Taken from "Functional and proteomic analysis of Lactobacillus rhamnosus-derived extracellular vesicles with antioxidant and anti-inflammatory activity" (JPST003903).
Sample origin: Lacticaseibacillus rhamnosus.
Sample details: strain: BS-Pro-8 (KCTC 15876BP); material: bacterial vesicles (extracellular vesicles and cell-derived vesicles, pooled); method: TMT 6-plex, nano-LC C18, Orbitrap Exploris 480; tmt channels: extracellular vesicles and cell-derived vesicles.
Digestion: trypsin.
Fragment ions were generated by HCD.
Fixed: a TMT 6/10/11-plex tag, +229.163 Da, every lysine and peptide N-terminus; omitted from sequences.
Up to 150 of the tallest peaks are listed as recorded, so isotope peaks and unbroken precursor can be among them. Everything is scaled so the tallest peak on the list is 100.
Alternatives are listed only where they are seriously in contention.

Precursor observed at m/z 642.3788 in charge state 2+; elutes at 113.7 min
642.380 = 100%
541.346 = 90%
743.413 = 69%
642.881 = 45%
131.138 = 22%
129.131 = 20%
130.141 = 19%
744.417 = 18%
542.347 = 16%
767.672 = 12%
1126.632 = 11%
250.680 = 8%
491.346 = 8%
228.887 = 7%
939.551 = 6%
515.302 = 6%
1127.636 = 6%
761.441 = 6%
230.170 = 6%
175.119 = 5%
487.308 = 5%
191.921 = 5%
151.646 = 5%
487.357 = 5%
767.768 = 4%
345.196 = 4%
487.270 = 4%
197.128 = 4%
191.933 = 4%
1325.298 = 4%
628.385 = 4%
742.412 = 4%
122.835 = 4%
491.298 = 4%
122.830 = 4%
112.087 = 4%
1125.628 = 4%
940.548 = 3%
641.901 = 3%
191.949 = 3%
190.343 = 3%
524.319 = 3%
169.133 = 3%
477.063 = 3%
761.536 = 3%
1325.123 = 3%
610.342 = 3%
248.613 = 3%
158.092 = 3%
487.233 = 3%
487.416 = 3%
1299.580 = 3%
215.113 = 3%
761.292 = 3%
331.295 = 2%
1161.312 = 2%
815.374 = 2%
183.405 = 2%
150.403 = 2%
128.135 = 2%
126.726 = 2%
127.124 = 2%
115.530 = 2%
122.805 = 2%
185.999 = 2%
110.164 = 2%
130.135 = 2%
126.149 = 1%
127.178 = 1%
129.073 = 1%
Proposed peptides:
1) DGLLDPVIGR (0.98)
Modifications: only the fixed ones; Formula: C54[13C]4H99N14[15N]O17; Precursor error: -1.4 ppm; Explained intensity: 72%; Backbone bonds with an ion: 5 of 9; Order not shown by the fragments: G2-L3, P6-G9
Labelled peaks: 642.38 -> p++, 541.35 -> y5, 743.41 -> b5, 642.88 -> p++ isotope, 131.14 -> reporter, 129.13 -> reporter, 130.14 -> reporter, 744.42 -> b5 isotope, 542.35 -> y5 isotope, 515.30 -> b3, 230.17 -> whole tag, 175.12 -> y1, 487.31 -> a3, 345.20 -> b1, 197.13 -> int. PV, 628.39 -> b4, 112.09 -> imm R-NH3, 524.32 -> y5-NH3, 169.13 -> int. PV-CO, 158.09 -> y1-NH3, 215.11 -> y2-NH3, 128.14 -> reporter, 127.12 -> reporter, 130.14 -> reporter